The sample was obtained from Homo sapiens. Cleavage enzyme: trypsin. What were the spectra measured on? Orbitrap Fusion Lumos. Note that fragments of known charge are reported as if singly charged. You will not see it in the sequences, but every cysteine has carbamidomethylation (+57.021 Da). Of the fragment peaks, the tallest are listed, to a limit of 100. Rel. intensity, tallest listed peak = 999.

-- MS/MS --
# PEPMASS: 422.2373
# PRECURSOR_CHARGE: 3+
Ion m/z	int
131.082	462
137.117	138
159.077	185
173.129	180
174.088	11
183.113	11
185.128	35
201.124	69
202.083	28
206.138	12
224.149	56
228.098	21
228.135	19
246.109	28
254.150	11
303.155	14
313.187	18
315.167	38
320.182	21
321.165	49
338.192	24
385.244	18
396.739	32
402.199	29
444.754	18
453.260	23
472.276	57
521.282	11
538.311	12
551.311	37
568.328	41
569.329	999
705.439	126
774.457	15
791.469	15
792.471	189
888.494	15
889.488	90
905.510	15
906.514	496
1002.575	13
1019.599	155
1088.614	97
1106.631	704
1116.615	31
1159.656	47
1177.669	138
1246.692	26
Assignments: 185.13 y1 | 385.24 y3 | 472.28 y4 | 569.33 y5 | 705.44 y6 | 792.47 y7 | 396.74 y7²⁺ | 906.51 y8 | 1019.60 y9 | 1106.63 y10 | 1177.67 y11 | 159.08 b2 | 246.11 b3 | 774.46 y7-H2O | 889.49 y8-NH3 | 444.75 y8-H2O²⁺ | 1002.58 y9-NH3 | 1088.61 y10-H2O | 1159.66 y11-H2O | 228.10 b3-H2O | 131.08 a2 | 173.13 internal SL-CO | 174.09 internal NS-CO | 183.11 internal SL-H2O | 201.12 internal SL | 202.08 internal NS | 206.14 internal SK[+8.0142]-H2O | 224.15 internal SK[+8.0142] | 228.14 internal LN | 315.17 internal SLN | 320.18 internal NSK[+8.0142]-H2O | 338.19 internal NSK[+8.0142] | 402.20 internal SLNS
Proposed peptide: SASLNSK[+8.0142]PSSLR[+10.0083] (firm, 99%)
Elemental formula: C39[13C]12H91N11[15N]6O19
Theoretical neutral mass: 1263.6902 Da
Error: -0.1 ppm
Cleavages seen: 10 of 11
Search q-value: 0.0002
Protein match: Inositol 1,4,5-triphosphate receptor associated 2 (IRAG2, Q12912)
Position in protein: 361-372
Species: Homo sapiens
Measured neutral mass: 1263.690 Da